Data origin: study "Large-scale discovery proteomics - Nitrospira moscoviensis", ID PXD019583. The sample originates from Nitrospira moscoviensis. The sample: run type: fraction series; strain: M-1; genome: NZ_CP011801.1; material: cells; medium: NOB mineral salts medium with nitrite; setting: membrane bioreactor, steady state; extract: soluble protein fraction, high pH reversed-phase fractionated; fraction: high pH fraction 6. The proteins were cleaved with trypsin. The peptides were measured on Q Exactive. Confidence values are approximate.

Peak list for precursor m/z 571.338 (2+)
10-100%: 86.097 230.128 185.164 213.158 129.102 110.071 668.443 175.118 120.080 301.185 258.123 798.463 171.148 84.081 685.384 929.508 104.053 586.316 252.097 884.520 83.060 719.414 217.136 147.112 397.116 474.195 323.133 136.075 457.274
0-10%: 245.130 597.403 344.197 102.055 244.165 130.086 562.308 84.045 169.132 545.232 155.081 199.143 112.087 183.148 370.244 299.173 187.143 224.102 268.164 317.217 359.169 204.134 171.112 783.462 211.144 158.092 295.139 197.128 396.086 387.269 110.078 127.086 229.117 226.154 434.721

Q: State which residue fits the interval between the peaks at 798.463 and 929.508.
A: Subtraction gives 131.045, which matches the residue mass of methionine (M) (131.040).

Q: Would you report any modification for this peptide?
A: Modifications to report: none.

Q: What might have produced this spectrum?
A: {"VLMLVEGVGPK": "90%"}

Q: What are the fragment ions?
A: 84.045 [E-H2O immonium] | 84.081 [K-NH3 immonium] | 86.097 [L/I immonium] | 102.055 [E immonium] | 104.053 [M immonium] | 129.102 [y(1)-H2O] | 130.086 [y(1)-NH3] | 147.112 [y(1)] | 185.164 [a(2)] | 213.158 [b(2)] | 226.154 [y(2)-H2O] | 244.165 [y(2)] | 301.185 [y(3)] | 344.197 [b(3)] | 457.274 [y(5)] | 586.316 [y(6)] | 685.384 [b(6)] | 798.463 [y(8)] | 929.508 [y(9)]

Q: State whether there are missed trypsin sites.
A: No.

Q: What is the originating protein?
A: DNA 3'-5' helicase (NITMOv2_1186, A0A0K2G9J8), residues 436 to 446.